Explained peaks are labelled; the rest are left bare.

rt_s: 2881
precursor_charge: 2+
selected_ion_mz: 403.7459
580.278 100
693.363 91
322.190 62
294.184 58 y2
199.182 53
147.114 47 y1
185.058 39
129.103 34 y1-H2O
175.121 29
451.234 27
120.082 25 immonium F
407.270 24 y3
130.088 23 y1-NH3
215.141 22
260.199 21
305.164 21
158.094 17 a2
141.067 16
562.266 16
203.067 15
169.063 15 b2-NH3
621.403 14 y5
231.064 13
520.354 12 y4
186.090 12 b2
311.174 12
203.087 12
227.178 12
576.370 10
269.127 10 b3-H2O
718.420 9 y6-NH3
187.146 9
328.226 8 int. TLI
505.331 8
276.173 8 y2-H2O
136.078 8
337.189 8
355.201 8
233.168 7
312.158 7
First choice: ANTLIFK (prob. 99%)
Formula: C38H63N9O10 | Monoisotopic mass: 805.4698 Da | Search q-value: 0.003 | Order taken from the database: A1-N2

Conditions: The sample was digested using trypsin. The mass spectrometer used was Orbitrap Fusion Lumos, with HCD as the fragmentation method.